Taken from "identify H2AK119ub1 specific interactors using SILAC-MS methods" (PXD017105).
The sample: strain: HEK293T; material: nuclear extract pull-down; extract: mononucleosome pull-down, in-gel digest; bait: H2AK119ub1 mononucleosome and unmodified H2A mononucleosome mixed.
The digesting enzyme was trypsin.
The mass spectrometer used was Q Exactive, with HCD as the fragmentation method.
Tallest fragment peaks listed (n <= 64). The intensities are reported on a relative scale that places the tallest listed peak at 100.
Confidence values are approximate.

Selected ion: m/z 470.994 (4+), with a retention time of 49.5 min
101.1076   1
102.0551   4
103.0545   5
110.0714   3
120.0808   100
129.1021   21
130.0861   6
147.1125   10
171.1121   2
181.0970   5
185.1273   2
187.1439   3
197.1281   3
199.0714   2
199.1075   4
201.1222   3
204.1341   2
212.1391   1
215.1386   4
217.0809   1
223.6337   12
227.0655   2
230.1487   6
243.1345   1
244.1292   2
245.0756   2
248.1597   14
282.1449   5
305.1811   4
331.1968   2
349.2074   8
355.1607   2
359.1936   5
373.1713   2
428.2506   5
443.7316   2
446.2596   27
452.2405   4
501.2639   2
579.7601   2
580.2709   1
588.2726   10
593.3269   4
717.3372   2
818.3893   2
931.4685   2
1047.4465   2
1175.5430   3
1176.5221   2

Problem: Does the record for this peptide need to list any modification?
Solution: No, there is none to report.

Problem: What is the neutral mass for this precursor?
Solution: Mass (neutral) 1879.947 Da, computed as (m/z − 1.00728) × 4.

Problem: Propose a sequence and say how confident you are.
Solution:
1. KDEKTDTLEDLFPTTK, 0.99

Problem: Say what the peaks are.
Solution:
* 101.1076 = a1
* 102.0551 = Imm-E
* 120.0808 = Imm-F
* 129.1021 = y1-H2O
* 130.0861 = y1-NH3
* 147.1125 = y1
* 171.1121 = int. PT-CO
* 181.0970 = int. PT-H2O
* 187.1439 = int. TL-CO
* 197.1281 = int. TL-H2O
* 199.0714 = int. TD-H2O
* 199.1075 = int. PT
* 215.1386 = int. TL
* 217.0809 = int. TD
* 223.6337 = y4++
* 227.0655 = int. DE-H2O
* 230.1487 = y2-H2O
* 243.1345 = int. LE
* 244.1292 = b2
* 245.0756 = int. DE
* 248.1597 = y2
* 331.1968 = y3-H2O
* 349.2074 = y3
* 355.1607 = b3-H2O
* 359.1936 = int. EKT
* 373.1713 = b3
* 428.2506 = y4-H2O
* 446.2596 = y4
* 501.2639 = b4
* 579.7601 = b10-NH3++
* 588.2726 = b10++
* 593.3269 = y5
* 717.3372 = b6
* 818.3893 = b7
* 931.4685 = b8
* 1175.5430 = b10